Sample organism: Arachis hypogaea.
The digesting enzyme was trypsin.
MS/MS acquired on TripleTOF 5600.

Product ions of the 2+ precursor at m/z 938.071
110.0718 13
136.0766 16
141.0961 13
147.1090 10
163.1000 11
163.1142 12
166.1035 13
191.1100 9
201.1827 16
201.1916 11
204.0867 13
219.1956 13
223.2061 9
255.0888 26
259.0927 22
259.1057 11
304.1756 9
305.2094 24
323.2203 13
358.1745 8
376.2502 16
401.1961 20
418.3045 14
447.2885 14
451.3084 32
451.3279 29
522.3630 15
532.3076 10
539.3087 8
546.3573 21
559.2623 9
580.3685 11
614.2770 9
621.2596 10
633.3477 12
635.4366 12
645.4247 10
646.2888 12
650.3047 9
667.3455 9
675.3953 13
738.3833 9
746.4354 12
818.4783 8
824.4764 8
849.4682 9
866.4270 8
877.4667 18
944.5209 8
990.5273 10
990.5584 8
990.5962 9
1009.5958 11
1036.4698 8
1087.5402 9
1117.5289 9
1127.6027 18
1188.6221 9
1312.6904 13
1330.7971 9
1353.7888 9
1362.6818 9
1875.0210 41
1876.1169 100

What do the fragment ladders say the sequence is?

For the precursor at m/z 938.071 in charge state 2+, the neutral mass is 1874.127 Da.

b series, read from the N-terminus, beginning at a proton (1.007):
b1 376.2502: +375.2429 = A with the terminal +304.21
b2 447.2885: +71.0383 = A
b3 546.3573: +99.0688 = V
b4 675.3953: +129.0380 = E
b5 746.4354: +71.0401 = A
b6 877.4667: +131.0313 = M
b7 990.5584: +113.0917 = L/I
b8 1127.6027: +137.0443 = H
b10 1353.7888: +226.1861 = possibly L/I + L/I
Last b ion to MH+ minus water: 503.34 = a gap that may be A + K(+304.21) (this step gives no order)

These singly charged ions give only part of the sequence: (itraq8)-AAVEAMLH[226.1861 Da][503.34 Da]. Mass does not tell L from I, so L stands for either.

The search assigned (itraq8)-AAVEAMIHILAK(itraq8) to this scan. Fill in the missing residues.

The gap of 226.1861 is IL, calculated 226.168.
The gap of 503.34 is AK(itraq8), calculated 503.337.
Its calculated mass is 1874.127 Da, and the precursor gives 1874.127.

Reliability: 99%
Annotation:
110.0718  immonium H
376.2502  b(1)
447.2885  b(2)
522.3630  y(2)
546.3573  b(3)
635.4366  y(3)
675.3953  b(4)
746.4354  b(5)
877.4667  b(6)
990.5584  b(7)
1127.6027  b(8)
1353.7888  b(10)